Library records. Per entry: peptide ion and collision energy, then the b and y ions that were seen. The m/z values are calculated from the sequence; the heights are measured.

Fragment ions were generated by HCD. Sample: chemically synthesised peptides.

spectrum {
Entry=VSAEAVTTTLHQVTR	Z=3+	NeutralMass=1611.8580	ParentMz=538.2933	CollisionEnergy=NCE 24
#mz	abundance	ion
187.108	28	b2
258.145	2	b3
276.167	2	y2
320.680	1	y5²⁺
375.235	1	y3
387.187	6	b4
427.746	2	y7²⁺
458.225	6	b5
478.270	5	y8²⁺
503.294	3	y4
528.793	28	y9²⁺
557.293	2	b6
578.328	29	y10²⁺
613.846	48	y11²⁺
640.353	7	y5
669.357	9	b13²⁺
678.367	38	y12²⁺
713.886	97	y13²⁺
753.437	3	y6
757.402	100	y14²⁺
854.484	2	y7
955.532	4	y8
1056.580	7	y9
}

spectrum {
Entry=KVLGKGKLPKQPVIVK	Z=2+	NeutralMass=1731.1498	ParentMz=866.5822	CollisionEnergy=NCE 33
#mz	abundance	ion
147.113	24	y1
228.171	16	b2
246.181	34	y2
341.255	24	b3
359.265	35	y3
398.276	16	b4
526.371	46	b5
555.386	99	y5
589.393	36	b11²⁺
687.453	53	b13²⁺
711.488	26	b7
743.995	100	b14²⁺
753.000	35	y14²⁺
793.529	54	b15²⁺
802.535	19	y15²⁺
824.572	74	b8
908.593	99	y8
1021.677	36	y9
1049.719	20	b10
1149.772	18	y10
1177.778	41	b11
1206.793	39	y11
1373.899	18	b13
1391.910	20	y13
}

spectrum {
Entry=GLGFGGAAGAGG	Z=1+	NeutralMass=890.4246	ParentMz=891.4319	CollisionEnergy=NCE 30
#mz	abundance	ion
133.061	33	y2
171.113	51	b2
204.098	42	y3
228.134	63	b3
261.119	71	y4
332.156	100	y5
375.203	24	b4
403.194	86	y6
432.224	58	b5
460.215	70	y7
517.237	97	y8
560.283	64	b7
631.320	91	b8
688.341	41	b9
721.326	57	y10
759.378	55	b10
816.400	32	b11
}

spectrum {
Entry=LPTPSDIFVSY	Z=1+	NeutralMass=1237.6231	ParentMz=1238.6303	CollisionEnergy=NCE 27
#mz	abundance	ion
211.144	5	b2
269.113	2	y2
312.192	11	b3
368.182	1	y3
409.245	2	b4
496.277	10	b5
515.250	6	y4
611.304	92	b6
628.334	3	y5
724.388	71	b7
871.456	70	b8
927.446	70	y8
970.524	100	b9
1028.494	8	y9
1057.556	25	b10
1125.546	14	y10
}

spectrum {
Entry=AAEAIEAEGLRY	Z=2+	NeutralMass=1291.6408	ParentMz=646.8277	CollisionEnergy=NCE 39
#mz	abundance	ion
143.081	91	b2
182.081	2	y1
272.124	100	b3
338.182	12	y2
343.161	37	b4
451.266	3	y3
456.245	4	b5
508.288	39	y4
637.330	14	y5
708.367	40	y6
837.410	54	y7
950.494	26	y8
1021.531	18	y9
1150.574	6	y10
}

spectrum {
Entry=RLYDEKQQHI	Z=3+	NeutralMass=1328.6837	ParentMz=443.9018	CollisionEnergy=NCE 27
#mz	abundance	ion
132.102	8	y1
269.161	14	y2
270.192	4	b2
327.190	8	y5²⁺
391.711	30	y6²⁺
397.219	4	y3
433.256	6	b3
449.225	1	y7²⁺
467.243	4	b7²⁺
525.278	11	y4
531.272	12	b8²⁺
548.283	100	b4
599.802	38	b9²⁺
653.373	4	y5
677.325	22	b5
805.420	6	b6
}

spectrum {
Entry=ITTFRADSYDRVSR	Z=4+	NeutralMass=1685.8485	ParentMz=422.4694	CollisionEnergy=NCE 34
#mz	abundance	ion
175.119	7	y1
215.139	3	b2
259.164	19	y4²⁺
262.151	4	y2
316.677	1	y5²⁺
361.219	6	y3
398.209	1	y6²⁺
408.874	1	y10³⁺
441.725	43	y7²⁺
457.897	7	y11³⁺
491.580	44	y12³⁺
499.239	5	y8²⁺
504.920	4	b13³⁺
525.262	100	y13³⁺
534.757	10	y9²⁺
}

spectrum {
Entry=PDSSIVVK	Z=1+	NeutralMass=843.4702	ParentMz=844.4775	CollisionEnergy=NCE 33
#mz	abundance	ion
147.113	15	y1
213.087	27	b2
246.181	18	y2
300.119	66	b3
345.250	41	y3
387.151	83	b4
458.334	11	y4
500.235	100	b5
545.366	6	y5
599.304	89	b6
632.398	32	y6
698.372	18	b7
747.425	5	y7
}

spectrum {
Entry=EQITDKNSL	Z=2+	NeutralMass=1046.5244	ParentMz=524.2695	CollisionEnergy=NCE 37
#mz	abundance	ion
132.102	40	y1
219.134	33	y2
258.108	100	b2
333.177	12	y3
371.193	6	b3
461.272	52	y4
576.299	54	y5
677.346	90	y6
790.430	31	y7
}

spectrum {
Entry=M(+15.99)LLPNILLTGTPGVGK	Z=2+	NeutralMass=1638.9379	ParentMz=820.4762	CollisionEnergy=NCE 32
#mz	abundance	ion
147.113	1	y1
204.134	9	y2
261.127	65	b2
303.203	1	y3
360.224	1	y4
374.211	100	b3
457.277	43	y5
558.325	5	y6
585.307	3	b5
615.346	13	y7
633.874	7	y13²⁺
690.417	5	y14²⁺
698.391	9	b6
716.394	26	y8
811.475	7	b7
829.478	21	y9
924.559	3	b8
942.562	24	y10
1055.646	6	y11
1169.689	4	y12
1266.742	90	y13
1379.826	7	y14
}

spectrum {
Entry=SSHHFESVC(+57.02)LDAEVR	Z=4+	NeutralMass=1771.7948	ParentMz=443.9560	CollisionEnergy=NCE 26
#mz	abundance	ion
175.071	3	b2
175.119	21	y1
237.637	7	y4²⁺
274.187	73	y2
312.130	3	b3
363.154	5	b6²⁺
403.230	47	y3
406.670	26	b7²⁺
449.189	6	b4
456.204	46	b8²⁺
474.267	100	y4
536.219	72	b9²⁺
589.294	82	y5
592.761	4	b10²⁺
596.258	5	b5
650.275	10	b11²⁺
702.378	10	y6
725.300	14	b6
812.332	16	b7
911.401	28	b8
1071.431	4	b9
}

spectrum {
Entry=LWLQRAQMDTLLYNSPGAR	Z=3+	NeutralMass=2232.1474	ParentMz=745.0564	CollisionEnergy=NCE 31
#mz	abundance	ion
175.119	10	y1
300.171	31	b2
303.178	2	y3
400.230	26	y4
413.255	2	b3
448.759	2	b7²⁺
487.262	23	y5
571.792	7	b9²⁺
601.305	59	y6
622.316	15	b10²⁺
697.414	3	b5
764.369	100	y7
768.452	5	b6
846.928	2	y15²⁺
877.453	59	y8
896.510	13	b7
910.957	9	y16²⁺
967.499	37	y17²⁺
990.537	11	y9
1027.551	4	b8
1060.539	7	y18²⁺
1091.584	7	y10
1142.578	11	b9
1206.611	3	y11
1243.625	14	b10
1356.709	11	b11
1469.793	4	b12
}